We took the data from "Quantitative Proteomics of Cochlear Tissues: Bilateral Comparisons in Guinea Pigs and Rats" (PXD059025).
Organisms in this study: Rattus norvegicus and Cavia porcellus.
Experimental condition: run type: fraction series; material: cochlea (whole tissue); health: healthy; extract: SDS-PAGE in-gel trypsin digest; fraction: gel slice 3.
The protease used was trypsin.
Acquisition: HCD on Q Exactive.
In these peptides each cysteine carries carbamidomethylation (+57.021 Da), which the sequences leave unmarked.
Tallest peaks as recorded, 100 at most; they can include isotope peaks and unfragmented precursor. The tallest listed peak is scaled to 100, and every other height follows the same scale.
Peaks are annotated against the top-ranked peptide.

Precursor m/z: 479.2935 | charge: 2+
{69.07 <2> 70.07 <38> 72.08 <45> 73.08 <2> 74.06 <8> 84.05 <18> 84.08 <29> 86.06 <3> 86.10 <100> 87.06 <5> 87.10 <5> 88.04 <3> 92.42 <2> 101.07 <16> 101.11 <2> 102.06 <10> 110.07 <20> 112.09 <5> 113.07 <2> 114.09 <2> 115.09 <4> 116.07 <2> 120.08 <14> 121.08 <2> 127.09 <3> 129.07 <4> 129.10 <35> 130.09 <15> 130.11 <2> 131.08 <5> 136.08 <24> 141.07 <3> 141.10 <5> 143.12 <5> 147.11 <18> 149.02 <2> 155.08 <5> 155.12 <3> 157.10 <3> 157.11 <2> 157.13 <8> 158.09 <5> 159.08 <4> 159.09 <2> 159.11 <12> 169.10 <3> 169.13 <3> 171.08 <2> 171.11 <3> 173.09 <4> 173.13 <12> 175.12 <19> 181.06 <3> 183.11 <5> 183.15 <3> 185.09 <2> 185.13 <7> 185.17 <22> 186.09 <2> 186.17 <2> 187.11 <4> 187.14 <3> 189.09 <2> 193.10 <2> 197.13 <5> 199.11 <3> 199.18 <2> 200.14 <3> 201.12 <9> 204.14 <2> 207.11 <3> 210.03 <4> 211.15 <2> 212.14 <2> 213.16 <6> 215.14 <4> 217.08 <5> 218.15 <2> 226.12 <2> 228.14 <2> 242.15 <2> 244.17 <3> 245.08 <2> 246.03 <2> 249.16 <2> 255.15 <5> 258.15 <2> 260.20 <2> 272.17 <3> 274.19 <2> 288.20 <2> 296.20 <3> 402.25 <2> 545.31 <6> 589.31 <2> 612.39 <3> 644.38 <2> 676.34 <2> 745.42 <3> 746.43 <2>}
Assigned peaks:
175.12,y1+ +R
272.17,y2+ +P
545.31,y5+ +TTA
644.38,y6+ +V
745.42,y7+ +T
213.16,b2+ +LV
157.11,y1-H2O+
158.09,y1-NH3+
255.15,y2-NH3+
296.20,b3-H2O+
185.17,a2+
70.07,imm(P)
72.08,imm(V)
74.06,imm(T)
86.10,imm(L/I)
112.09,imm(R-NH3)
73.08,imm(V) 13C
87.10,imm(L/I) 13C
186.17,a2+ 13C
746.43,y7+ 13C
Best match: LVTVTTAPR
Match confidence: 0.99
Alternative assignments: none
PTMs: none | Chemical formula: C42H76N12O13 | Precursor error: +7.3 ppm | Backbone bonds with an ion: 5 of 8 | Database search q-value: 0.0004 | Protein match: Amine oxidase (AOC3, H0VLQ1) | Position in protein: 208-216